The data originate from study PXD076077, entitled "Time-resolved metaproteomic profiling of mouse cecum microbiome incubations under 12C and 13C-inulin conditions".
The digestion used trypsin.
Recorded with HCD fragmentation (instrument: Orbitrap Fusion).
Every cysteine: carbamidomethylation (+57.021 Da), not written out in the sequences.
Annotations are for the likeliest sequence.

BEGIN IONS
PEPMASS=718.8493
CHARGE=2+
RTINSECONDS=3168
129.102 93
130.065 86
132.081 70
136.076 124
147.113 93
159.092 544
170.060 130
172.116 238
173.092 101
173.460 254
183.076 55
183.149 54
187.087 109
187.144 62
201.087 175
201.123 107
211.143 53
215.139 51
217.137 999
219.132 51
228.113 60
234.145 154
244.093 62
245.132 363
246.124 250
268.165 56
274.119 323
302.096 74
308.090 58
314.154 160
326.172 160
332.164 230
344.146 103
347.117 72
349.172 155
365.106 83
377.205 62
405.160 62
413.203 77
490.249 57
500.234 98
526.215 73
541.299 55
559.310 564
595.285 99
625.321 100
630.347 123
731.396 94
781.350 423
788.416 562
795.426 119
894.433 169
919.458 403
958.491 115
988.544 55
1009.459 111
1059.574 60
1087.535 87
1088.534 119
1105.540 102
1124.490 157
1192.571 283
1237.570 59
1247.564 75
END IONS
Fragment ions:
ion	m/z
y1-H2O	129.102
y1	147.113
imm(W)	159.092
internal-TA	173.092
internal-PI-CO	183.149
internal-IS	201.123
internal-PI	211.143
a2	217.137
y2	234.145
b2	245.132
internal-SW-CO	246.124
internal-SW	274.119
b3-H2O	314.154
internal-PID	326.172
b3	332.164
y3	349.172
internal-SWM	405.160
internal-PIDS	413.203
b4-H2O	500.234
y5-H2O	541.299
y5	559.310
y6	630.347
y7	731.396
y8	788.416
y9	919.458
y10-H2O	1087.535
b10	1088.534
y10	1105.540
y11	1192.571
Call: MISWMGTAPIDSK - 0.99
PTMs: none
Molecular formula: C63H101N15O19S2
Calculated monoisotopic mass: 1435.6840 Da
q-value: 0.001
Neutral mass: 1435.684 Da
Stretches of unproven order: M1-I2, P9-I10